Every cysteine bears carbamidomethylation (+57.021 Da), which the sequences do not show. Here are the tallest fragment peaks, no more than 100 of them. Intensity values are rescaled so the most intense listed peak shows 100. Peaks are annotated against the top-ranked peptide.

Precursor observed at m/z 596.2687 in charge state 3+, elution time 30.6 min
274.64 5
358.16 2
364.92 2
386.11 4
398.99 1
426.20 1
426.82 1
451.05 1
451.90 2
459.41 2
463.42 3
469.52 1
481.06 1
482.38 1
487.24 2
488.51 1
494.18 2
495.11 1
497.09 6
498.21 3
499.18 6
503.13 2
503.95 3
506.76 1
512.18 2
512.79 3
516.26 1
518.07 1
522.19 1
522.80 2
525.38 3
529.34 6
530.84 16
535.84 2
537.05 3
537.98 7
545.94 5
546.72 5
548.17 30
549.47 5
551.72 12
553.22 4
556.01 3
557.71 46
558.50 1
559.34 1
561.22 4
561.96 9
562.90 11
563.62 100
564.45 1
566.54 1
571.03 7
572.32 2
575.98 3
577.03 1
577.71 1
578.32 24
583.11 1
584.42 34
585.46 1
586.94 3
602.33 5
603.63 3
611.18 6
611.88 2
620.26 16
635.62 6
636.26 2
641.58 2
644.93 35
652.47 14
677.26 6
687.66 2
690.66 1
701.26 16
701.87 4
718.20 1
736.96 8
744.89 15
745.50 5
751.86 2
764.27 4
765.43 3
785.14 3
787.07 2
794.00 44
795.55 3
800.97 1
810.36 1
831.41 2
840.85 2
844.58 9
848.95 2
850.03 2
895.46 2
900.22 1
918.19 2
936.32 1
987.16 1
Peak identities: 895.46 is y8, 561.22 is y10^2+, 644.93 is y11^2+, 701.26 is y12^2+, 736.96 is y13^2+, 794.00 is y14^2+, 844.58 is y15^2+, 386.11 is b4, 499.18 is b5, 652.47 is y12-H3PO4^2+, 744.89 is y14-H3PO4^2+, 795.55 is y15-H3PO4^2+, 530.84 is y15-H3PO4^3+, 563.62 is precursor-H3PO4^3+
Hits:
1. VTNAIS[+79.9663]PESS[+79.9663]PGVGRR (prob. 70%)
2. VTNAIS[+79.9663]PES[+79.9663]SPGVGRR (prob. 25%)
Organism: Mus musculus
Neutral mass: 1785.784 Da

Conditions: The biological material was derived from Mus musculus. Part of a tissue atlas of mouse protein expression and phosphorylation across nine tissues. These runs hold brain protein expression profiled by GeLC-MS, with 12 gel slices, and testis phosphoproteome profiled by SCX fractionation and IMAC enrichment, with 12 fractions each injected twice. Sample conditions: run type: fraction series; material: testis; extract: phosphopeptides, SCX-IMAC enrichment; fraction: 6. The proteins were cleaved with trypsin. Spectra from LTQ Orbitrap, fragmentation method CID. Fragment tolerance: 0.5 m/z.